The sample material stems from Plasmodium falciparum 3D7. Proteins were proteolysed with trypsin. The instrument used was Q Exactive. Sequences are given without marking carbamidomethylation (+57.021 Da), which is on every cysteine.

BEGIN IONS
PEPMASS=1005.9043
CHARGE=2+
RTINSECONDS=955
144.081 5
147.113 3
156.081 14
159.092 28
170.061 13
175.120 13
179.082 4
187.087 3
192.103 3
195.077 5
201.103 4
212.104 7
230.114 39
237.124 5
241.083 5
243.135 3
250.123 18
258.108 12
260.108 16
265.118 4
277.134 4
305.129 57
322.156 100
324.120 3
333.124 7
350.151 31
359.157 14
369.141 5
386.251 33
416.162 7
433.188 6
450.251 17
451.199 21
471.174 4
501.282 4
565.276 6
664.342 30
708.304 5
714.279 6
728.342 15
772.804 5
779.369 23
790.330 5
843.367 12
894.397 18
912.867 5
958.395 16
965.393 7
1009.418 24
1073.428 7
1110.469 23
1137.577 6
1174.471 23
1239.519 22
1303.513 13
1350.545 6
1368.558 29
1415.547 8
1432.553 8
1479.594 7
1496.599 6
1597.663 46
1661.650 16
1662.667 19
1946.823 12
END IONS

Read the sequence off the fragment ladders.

For the precursor at m/z 1005.9043 in charge state 2+, the neutral mass is 2009.794 Da.

y series read C-terminus first; origin at water plus a proton (19.018):
y1 147.113: +128.095 = K
y3 450.251: +303.138 = a gap, perhaps M(+15.99) + R
y4 565.276: +115.025 = D
y5 728.342: +163.066 = Y
y6 843.367: +115.025 = D
y7 958.395: +115.028 = D
y8 1073.428: +115.033 = D
y9 1174.471: +101.043 = T
y10 1303.513: +129.042 = E
y11 1432.553: +129.040 = E
y13 1661.650: +229.097 = a gap, perhaps Q + T
Spacing between the final y ion and MH+: 349.15 = a gap, perhaps W + Y

b ions, from the N-terminus, starting at a proton (1.007):
b2 350.151: +349.144 = a gap, perhaps W + Y
b3 451.199: +101.048 = T
b5 708.304: +257.105 = a gap, perhaps A + W, or E + Q

From b 451.199, y 1432.553 and the neutral mass: 128.06 = Q

Together the steps give [gap 349.144]TQEETDDDYD[gap 303.138]K, with each open stretch written as its mass.

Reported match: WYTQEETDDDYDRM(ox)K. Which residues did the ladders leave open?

349.144 = WY (calculated 349.143)
303.138 = RM(ox) (calculated 303.137)
Whole peptide: calculated 2009.795 Da, measured 2009.794.

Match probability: 99%
Peak labels: 147.11: y1; 450.25: y3; 565.28: y4; 728.34: y5; 843.37: y6; 958.40: y7; 1073.43: y8; 1174.47: y9; 1303.51: y10; 1432.55: y11; 1661.65: y13; 912.87: y14^2+; 350.15: b2; 451.20: b3; 708.30: b5; 386.25: y3-64; 501.28: y4-64; 664.34: y5-64; 779.37: y6-64; 894.40: y7-64; 1009.42: y8-64; 1110.47: y9-64; 1239.52: y10-64; 1368.56: y11-64; 1597.66: y13-64; 433.19: b3-18; 322.16: a2; 359.16: int TQE; 159.09: imm(W); 1662.67: y13 M+1